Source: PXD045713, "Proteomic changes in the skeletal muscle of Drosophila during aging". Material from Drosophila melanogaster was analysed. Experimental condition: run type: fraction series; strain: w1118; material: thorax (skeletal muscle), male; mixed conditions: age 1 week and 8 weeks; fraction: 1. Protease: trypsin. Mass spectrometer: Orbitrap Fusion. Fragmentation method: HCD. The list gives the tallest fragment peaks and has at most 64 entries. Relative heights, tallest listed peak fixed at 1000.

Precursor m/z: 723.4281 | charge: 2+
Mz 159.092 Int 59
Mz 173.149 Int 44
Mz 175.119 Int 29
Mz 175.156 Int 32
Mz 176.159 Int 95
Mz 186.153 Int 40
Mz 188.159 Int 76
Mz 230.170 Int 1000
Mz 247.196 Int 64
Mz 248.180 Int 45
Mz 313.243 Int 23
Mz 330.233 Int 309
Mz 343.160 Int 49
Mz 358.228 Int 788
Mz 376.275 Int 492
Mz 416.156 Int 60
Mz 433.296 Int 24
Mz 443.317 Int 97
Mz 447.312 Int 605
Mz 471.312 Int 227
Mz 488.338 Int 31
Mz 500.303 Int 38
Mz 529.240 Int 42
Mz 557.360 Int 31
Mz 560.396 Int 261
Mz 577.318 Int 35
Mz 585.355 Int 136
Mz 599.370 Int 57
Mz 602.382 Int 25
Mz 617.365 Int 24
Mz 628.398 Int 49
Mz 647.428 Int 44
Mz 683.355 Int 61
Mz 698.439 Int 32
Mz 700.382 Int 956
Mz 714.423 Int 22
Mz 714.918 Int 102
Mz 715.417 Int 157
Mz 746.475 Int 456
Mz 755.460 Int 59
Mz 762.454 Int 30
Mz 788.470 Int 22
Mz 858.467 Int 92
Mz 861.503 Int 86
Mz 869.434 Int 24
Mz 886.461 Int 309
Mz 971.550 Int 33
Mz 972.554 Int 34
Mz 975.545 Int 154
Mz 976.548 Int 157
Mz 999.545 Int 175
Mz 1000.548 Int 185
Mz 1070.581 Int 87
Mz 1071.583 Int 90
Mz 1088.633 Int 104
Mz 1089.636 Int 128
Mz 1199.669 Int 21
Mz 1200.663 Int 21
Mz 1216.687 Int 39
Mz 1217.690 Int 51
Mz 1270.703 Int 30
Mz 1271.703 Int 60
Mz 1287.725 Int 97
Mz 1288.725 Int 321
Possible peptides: {"[TMT6plex]-QINDWIAK[TMT6plex]": "high"}
Theoretical neutral mass: 1444.8444 Da; Precursor mass error: -1.9 ppm; Bond coverage: 7 of 7; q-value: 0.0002; Organism: Drosophila melanogaster; Neutral mass: 1444.842 Da; Order taken from the database: none
Ion assignments: 159.092 (W immonium); 230.170 (cleaved tag); 330.233 (a1); 343.160 (int(IND)); 358.228 (b1); 376.275 (y1); 416.156 (int(NDW)); 443.317 (a2); 447.312 (y2); 471.312 (b2); 529.240 (int(INDW)); 557.360 (a3); 560.396 (y3); 585.355 (b3); 683.355 (b4-NH3); 700.382 (b4); 714.423 (prec-H2O^2+); 714.918 (prec-NH3^2+); 715.417 (prec-NH3^2+ isotope); 746.475 (y4); 858.467 (a5); 861.503 (y5); 869.434 (b5-NH3); 886.461 (b5); 971.550 (a6); 972.554 (a6 isotope); 975.545 (y6); 976.548 (y6 isotope); 999.545 (b6); 1000.548 (b6 isotope); 1070.581 (b7); 1071.583 (b7 isotope); 1088.633 (y7); 1089.636 (y7 isotope)